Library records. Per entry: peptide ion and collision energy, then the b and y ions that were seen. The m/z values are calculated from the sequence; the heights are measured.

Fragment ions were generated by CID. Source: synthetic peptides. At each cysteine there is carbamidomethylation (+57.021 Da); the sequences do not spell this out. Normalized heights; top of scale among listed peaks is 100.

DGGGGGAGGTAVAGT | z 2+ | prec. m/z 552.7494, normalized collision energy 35
173.0557 2 b2
177.0870 10 y2
230.0771 38 b3
248.1241 20 y3
287.0986 4 b4
344.1201 6 b5
347.1925 11 y4
401.1415 9 b6
418.2296 11 y5
472.1786 37 b7
519.2773 8 y6
529.2001 17 b8
576.2988 5 y7
586.2216 5 b9
633.3203 14 y8
687.2693 17 b10
704.3574 4 y9
758.3064 19 b11
761.3788 4 y10
818.4003 4 y11
857.3748 100 b12
875.4218 3 y12
928.4119 67 b13
932.4432 1 y13
985.4333 17 b14
989.4647 1 y14

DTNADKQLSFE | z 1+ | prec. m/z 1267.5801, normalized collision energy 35
382.1609 1 y3
402.1619 10 b4
495.2449 2 y4
517.1889 20 b5
623.3035 6 y5
645.2839 16 b6
751.3985 44 y6
773.3424 84 b7
866.4254 18 y7
886.4265 100 b8
937.4625 21 y8
973.4585 52 b9
1051.5055 17 y9
1120.5270 99 b10
1152.5531 93 y10

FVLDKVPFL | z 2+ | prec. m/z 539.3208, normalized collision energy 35
247.1441 33 b2
279.1703 2 y2
302.1787 1 b5++
302.1969 1 y5++
359.7103 1 y6++
360.2282 5 b3
376.2231 29 y3
400.2393 2 b7++
416.2524 3 y7++
465.7866 1 y8++
473.7735 15 b8++
475.2551 6 b4
475.2915 6 y4
603.3501 8 b5
603.3865 8 y5
702.4185 30 b6
718.4134 19 y6
799.4713 2 b7
831.4974 100 y7
930.5659 1 y8
946.5397 13 b8

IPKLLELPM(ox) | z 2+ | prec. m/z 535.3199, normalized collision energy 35
166.0532 5 y1
211.1441 3 b2
263.1060 86 y2
283.2072 1 b5++
339.2391 5 b3
347.7285 1 b6++
376.1901 25 y3
404.2706 1 b7++
430.2515 1 y7++
452.3231 10 b4
452.7969 10 b8++
478.7779 65 y8++
505.2327 6 y4
565.4072 17 b5
618.3167 3 y5
694.4498 33 b6
731.4008 6 y6
807.5339 100 b7
859.4957 11 y7
904.5866 3 b8
956.5485 11 y8

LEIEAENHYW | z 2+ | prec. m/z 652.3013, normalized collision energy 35
205.0972 15 y1
243.1339 70 b2
356.2180 20 b3
368.1605 12 y2
410.1747 1 y6++
474.6960 1 y7++
485.2606 20 b4
505.2194 11 y3
531.2380 43 y8++
550.2563 15 b9++
556.2977 14 b5
595.7593 4 y9++
619.2623 35 y4
685.3403 12 b6
748.3049 37 y5
799.3832 5 b7
819.3420 68 y6
936.4421 15 b8
948.3846 69 y7
1061.4686 100 y8
1099.5055 51 b9
1190.5112 3 y9

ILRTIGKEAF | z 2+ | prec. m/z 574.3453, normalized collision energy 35
166.0863 7 y1
383.2107 14 y7++
383.2765 14 b3
391.7660 5 b7++
456.2873 57 b8++
461.2613 18 y8++
484.3242 9 b4
491.8058 100 b9++
517.8033 21 y9++
551.2824 4 y5
597.4083 26 b5
654.4297 15 b6
782.5247 28 b7
911.5673 5 b8

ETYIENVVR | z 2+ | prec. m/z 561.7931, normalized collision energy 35
175.1190 12 y1
231.0975 4 b2
244.1530 1 y4++
274.1874 24 y2
365.2163 4 y6++
373.2558 12 y3
394.1609 5 b3
446.7480 18 y7++
487.2987 41 y4
497.2718 1 y8++
507.2449 6 b4
616.3413 100 y5
636.2875 3 b5
729.4254 24 y6
750.3304 1 b6
849.3989 2 b7
892.4887 16 y7
948.4673 2 b8
993.5364 1 y8

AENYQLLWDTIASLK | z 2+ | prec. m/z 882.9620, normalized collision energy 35
260.1969 1 y2
315.1299 3 b3
347.2289 13 y3
418.2660 11 y4
478.1932 7 b4
531.3501 5 y5
580.3397 1 y10++
606.2518 8 b5
632.3978 15 y6
644.3690 1 y11++
719.3359 18 b6
725.9006 2 y12++
747.4247 47 y7
782.9221 6 y13++
832.4199 31 b7
847.4434 1 y14++
933.5040 100 y8
1018.4993 21 b8
1046.5880 62 y9
1133.5262 7 b9
1159.6721 44 y10
1234.5739 6 b10
1287.7307 23 y11
1347.6580 6 b11
1418.6951 14 b12
1450.7941 7 y12
1505.7271 4 b13
1564.8369 2 y13
1618.8112 3 b14

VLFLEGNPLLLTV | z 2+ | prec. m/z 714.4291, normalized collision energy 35
213.1598 3 b2
219.1339 15 y2
332.2180 7 y3
360.2282 13 b3
445.3021 11 y4
473.3122 17 b4
558.3861 1 y5
602.3548 38 b5
659.3763 11 b6
769.4818 3 y7
773.4192 14 b7
826.5033 17 y8
870.4720 1 b8
955.5459 8 y9
983.5560 16 b9
1068.6299 13 y10
1096.6401 41 b10
1209.7241 100 b11
1215.6984 5 y11
1310.7719 1 b12
1328.7825 1 y12